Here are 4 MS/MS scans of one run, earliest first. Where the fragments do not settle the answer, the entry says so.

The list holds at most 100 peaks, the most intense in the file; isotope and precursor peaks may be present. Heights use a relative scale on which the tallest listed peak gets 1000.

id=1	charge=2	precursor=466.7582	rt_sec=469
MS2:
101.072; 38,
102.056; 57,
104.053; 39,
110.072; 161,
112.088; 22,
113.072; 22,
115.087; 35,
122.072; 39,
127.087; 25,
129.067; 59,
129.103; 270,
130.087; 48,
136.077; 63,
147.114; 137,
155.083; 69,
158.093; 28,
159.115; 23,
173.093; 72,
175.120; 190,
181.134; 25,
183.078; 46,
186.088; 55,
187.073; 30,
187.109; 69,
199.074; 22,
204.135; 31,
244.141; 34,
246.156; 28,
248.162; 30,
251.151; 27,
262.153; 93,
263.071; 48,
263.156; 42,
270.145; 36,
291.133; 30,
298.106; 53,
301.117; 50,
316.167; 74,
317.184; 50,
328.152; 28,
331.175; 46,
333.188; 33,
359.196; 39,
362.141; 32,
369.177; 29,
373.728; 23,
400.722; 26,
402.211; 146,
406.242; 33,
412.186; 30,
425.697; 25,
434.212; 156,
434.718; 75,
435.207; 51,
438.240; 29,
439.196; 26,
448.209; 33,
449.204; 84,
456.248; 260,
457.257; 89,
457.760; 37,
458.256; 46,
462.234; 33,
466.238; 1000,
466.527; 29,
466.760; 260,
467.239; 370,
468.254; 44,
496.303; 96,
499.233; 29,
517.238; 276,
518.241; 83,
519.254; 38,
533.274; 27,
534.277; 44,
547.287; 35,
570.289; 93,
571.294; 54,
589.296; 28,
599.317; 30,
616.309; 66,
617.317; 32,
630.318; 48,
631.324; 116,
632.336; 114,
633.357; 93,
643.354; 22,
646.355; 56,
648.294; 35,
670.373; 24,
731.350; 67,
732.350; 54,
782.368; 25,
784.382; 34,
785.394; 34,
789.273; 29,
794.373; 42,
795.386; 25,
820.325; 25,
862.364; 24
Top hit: ADIHAHIR
How sure: moderate
Lower-ranked matches: -
What each peak is:
mz,ion
110.072,imm. H
112.088,imm. R-NH3
158.093,y1-NH3+
175.120,y1+
187.073,b2+
317.184,y5++
373.728,y6++
466.760,parent++
496.303,y4+
633.357,y5+

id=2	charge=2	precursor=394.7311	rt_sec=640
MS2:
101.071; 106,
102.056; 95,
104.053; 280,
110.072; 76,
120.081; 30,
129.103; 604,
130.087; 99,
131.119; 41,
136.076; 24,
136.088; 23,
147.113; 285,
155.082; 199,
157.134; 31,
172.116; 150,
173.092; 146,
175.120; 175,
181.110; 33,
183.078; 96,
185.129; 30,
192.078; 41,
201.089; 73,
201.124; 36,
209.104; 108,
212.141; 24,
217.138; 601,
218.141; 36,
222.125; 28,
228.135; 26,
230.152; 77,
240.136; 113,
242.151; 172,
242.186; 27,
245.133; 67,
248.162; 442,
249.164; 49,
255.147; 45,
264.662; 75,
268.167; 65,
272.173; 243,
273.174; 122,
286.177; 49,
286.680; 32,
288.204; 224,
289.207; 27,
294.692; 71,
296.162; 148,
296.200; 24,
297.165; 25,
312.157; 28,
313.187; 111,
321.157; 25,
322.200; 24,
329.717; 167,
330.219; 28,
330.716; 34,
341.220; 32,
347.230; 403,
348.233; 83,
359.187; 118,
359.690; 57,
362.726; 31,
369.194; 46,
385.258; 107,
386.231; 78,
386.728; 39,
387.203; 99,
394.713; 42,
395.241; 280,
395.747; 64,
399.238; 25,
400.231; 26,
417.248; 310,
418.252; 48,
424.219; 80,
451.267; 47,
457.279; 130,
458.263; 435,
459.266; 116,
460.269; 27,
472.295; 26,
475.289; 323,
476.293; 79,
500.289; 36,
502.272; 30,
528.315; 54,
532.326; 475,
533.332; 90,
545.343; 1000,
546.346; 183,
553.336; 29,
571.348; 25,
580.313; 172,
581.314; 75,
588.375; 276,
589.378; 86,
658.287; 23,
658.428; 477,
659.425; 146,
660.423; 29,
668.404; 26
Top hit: EALQVTK
How sure: strong
Lower-ranked matches: -
Modifications: none | Share of listed intensity explained: 37% | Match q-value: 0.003 | Stretches of unproven order: E1-A2
What each peak is:
mz,ion
101.071,imm. Q
102.056,a1+
129.103,y1-H2O+
130.087,y1-NH3+
147.113,y1+
173.092,a2+
183.078,b2-H2O+
201.089,b2+
230.152,y2-H2O+
248.162,y2+
249.164,y2+ iso1
286.177,a3+
294.692,y5++
296.162,b3-H2O+
297.165,b3-H2O+ iso1
313.187,internal ALQ
341.220,internal LQV
347.230,y3+
348.233,y3+ iso1
424.219,b4-H2O+
457.279,y4-H2O+
458.263,y4-NH3+
459.266,y4-NH3+ iso1
460.269,y4-NH3+ iso2
475.289,y4+
476.293,y4+ iso1
571.348,y5-NH3+
588.375,y5+
589.378,y5+ iso1

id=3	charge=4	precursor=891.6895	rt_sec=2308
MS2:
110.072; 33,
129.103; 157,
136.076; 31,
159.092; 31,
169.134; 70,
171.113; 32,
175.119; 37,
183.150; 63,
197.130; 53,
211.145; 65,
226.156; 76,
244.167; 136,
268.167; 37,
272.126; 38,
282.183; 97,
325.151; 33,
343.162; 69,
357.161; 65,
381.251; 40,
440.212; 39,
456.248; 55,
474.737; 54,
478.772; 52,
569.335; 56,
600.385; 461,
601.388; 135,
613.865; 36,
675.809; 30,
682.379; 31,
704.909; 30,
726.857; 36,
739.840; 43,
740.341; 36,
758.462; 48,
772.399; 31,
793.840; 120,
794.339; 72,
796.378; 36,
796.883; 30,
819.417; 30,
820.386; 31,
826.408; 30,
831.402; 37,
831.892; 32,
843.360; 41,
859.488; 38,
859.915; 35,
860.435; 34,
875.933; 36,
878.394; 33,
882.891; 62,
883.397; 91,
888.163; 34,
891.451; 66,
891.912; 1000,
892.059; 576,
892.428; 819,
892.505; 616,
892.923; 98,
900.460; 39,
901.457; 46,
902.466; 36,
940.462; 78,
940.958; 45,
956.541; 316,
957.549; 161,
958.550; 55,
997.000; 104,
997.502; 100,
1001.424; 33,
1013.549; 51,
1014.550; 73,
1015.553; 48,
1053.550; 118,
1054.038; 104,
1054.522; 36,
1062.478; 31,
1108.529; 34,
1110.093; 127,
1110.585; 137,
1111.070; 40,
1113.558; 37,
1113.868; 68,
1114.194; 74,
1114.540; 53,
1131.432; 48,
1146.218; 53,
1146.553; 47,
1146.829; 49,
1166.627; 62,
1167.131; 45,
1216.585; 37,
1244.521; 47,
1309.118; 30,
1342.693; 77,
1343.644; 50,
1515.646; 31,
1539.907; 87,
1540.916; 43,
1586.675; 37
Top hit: unassigned

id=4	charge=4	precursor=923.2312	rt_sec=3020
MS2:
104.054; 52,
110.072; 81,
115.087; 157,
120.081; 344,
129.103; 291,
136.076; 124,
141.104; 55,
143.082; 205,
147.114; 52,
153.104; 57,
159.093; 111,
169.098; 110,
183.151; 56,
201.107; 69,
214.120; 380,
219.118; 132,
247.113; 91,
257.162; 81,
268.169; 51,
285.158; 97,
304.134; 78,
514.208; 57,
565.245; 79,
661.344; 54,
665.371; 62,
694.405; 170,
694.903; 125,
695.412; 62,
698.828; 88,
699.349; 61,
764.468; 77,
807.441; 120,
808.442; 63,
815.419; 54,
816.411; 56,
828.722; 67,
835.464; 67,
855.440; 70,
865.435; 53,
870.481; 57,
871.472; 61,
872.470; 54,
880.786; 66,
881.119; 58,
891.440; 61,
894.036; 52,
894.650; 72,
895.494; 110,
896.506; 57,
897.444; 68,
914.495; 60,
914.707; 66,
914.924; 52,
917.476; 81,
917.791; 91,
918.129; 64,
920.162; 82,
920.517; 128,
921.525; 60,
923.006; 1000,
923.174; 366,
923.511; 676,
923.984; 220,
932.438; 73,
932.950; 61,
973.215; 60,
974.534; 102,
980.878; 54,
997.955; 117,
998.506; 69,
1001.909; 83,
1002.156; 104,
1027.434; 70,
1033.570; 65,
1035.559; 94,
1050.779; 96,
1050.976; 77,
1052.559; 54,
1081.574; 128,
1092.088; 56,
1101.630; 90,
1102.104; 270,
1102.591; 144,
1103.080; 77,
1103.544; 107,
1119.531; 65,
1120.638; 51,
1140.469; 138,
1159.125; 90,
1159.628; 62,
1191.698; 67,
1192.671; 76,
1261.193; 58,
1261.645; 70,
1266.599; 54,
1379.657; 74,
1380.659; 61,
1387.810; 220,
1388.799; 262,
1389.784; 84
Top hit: no reliable match
Seems to contain ions of: M[Oxidation]VGFNPDNIDFIPVASLLGDNVFKK [z=3] - y1+ 147.114, b2+ 247.113, b3+ 304.134, b5+ 565.245, y7+ 807.441, y8+ 920.517, y10+ 1120.638

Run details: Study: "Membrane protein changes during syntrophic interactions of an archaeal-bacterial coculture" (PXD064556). The study covers Nitratidesulfovibrio vulgaris str. Hildenborough and Methanococcus maripaludis S2. Proteins were cut into peptides with trypsin. Spectra from Orbitrap Exploris 480, fragmentation method HCD.